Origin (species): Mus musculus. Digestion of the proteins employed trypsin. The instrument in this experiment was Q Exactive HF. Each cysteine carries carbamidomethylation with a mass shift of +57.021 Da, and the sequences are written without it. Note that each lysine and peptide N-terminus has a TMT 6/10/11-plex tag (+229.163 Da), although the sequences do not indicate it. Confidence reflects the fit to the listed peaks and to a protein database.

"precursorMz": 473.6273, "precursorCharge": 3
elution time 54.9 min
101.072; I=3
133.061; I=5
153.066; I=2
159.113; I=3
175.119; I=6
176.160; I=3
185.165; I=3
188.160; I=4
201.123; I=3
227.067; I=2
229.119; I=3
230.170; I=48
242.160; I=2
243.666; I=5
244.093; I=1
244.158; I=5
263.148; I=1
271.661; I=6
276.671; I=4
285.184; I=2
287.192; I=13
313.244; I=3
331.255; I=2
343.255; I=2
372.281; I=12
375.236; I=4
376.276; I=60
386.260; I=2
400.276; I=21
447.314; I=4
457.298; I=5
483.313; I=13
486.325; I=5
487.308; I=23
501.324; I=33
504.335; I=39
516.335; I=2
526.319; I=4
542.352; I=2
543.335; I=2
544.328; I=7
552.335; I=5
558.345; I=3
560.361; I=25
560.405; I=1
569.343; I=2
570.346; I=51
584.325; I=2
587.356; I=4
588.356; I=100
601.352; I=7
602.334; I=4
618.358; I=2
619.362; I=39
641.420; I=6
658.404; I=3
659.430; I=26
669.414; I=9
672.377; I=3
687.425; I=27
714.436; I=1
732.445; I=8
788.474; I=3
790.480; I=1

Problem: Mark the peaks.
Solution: 376.276 y1 +K; 504.335 y2 +Q; 619.362 y3 +N(deam); 732.445 y4 +I; 287.192 b1 +G; 400.276 b2 +L; 501.324 b3 +T; 588.356 b4 +S; 687.425 b5 +V; 486.325 y2-H2O; 487.308 y2-NH3; 244.158 y2-NH3++; 601.352 y3-H2O; 602.334 y3-NH3; 714.436 y4-H2O; 483.313 b3-H2O; 570.346 b4-H2O; 669.414 b5-H2O; 372.281 a2; 560.361 a4; 659.430 a5; 201.123 int IN(deam)-CO; 229.119 int IN(deam); 244.093 int N(deam)Q; 101.072 immonium Q; 230.170 tag ion

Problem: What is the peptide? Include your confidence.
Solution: GLTSVIN(deam)QK
Reliability: 0.99